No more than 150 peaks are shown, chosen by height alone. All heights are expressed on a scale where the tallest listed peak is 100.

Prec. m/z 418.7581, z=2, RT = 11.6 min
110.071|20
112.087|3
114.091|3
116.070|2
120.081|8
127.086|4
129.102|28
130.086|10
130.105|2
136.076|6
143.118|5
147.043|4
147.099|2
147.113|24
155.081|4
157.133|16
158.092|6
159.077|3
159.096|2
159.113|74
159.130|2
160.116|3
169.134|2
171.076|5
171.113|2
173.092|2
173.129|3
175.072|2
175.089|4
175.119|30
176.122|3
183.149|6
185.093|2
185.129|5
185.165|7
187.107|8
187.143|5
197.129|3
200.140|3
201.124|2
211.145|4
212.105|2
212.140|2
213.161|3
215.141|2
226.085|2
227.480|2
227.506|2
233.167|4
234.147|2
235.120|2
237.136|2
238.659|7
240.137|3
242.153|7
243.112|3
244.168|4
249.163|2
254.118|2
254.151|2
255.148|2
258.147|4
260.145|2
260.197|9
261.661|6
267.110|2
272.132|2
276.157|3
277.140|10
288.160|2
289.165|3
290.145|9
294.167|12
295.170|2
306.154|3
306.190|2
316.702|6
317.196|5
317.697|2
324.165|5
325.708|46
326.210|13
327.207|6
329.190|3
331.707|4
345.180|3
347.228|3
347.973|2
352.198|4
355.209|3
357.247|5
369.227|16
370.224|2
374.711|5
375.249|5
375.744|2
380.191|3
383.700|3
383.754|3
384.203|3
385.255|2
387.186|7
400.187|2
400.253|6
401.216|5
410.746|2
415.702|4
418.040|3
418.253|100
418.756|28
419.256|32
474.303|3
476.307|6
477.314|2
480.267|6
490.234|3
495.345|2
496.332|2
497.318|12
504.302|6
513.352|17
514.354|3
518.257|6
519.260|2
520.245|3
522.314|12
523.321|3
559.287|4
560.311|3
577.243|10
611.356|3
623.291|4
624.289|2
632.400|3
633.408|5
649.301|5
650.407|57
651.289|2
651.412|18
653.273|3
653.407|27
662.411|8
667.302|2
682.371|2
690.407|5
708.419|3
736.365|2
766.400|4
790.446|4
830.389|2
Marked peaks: 110.071 (Imm-H) | 112.087 (Imm-R-NH3) | 129.102 (y1-H2O) | 130.086 (y1-NH3) | 130.105 (y1-H2O isotope) | 147.113 (y1) | 159.113 (a2) | 160.116 (a2 isotope) | 187.107 (b2) | 260.197 (y2) | 289.165 (b5++) | 306.154 (b3-H2O) | 317.196 (y5-NH3++) | 317.697 (y5-NH3++ isotope) | 324.165 (b3) | 325.708 (y5++) | 326.210 (y5++ isotope) | 357.247 (y3) | 375.249 (y6++) | 418.756 (parent++) | 480.267 (b4) | 496.332 (y4-NH3) | 504.302 (int(HRPI)) | 513.352 (y4) | 514.354 (y4 isotope) | 650.407 (y5) | 651.412 (y5 isotope) | 662.411 (a6) | 690.407 (b6)
Candidates, best first:
1) SVHRPIK (near certain, 99%)
Calculated mass: 835.5028 Da; Error: -1.4 ppm; Cleavages seen: 6 of 6; Taxon: Bos taurus

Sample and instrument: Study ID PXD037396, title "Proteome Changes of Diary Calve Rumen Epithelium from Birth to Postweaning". The sample is from Bos taurus. Conditions of this sample: strain: Holstein; material: rumen epithelium. Enzymatic digestion was performed using trypsin. Spectra were recorded on Q Exactive HF using HCD fragmentation.